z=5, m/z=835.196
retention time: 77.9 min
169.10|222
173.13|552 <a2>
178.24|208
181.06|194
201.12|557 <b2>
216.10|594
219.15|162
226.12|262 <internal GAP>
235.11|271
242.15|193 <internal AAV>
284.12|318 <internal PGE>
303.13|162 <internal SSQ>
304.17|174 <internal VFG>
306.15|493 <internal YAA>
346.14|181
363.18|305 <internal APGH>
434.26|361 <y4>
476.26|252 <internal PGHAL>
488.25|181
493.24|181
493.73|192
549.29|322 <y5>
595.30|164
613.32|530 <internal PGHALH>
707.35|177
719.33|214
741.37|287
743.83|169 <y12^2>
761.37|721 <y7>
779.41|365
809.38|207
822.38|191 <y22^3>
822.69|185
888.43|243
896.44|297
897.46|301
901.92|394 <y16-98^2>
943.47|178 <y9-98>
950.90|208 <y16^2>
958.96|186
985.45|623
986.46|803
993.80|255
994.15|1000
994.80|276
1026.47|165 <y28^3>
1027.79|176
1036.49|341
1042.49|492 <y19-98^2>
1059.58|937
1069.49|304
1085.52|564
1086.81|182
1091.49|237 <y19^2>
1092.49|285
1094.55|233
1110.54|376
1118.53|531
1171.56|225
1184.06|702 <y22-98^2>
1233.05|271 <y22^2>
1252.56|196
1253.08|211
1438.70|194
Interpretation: LSSQYAAVFGAPGHALHPGEPALGEVEERC[+57.0215]LS[+79.9663]PDDSTVK
Conf.: 90%
PTMs: carbamidomethylation on C30 and phosphorylation on S32
Formula: C178H276N49O63PS
Calculated monoisotopic mass: 4170.9358 Da
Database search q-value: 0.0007
Protein: Microtubule-associated protein 1A (Map1a, Q9QYR6)
Protein positions: 950-988
Protein's organism: Mus musculus

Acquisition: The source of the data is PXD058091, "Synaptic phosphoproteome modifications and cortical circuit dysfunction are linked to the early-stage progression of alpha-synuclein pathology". The sample derives from Mus musculus. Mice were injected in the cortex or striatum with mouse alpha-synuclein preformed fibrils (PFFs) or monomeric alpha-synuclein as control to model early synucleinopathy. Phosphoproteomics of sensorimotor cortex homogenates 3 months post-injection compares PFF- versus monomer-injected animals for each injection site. The proteins had been digested by trypsin. The instrument was Orbitrap Fusion Lumos, and the fragmentation method was HCD.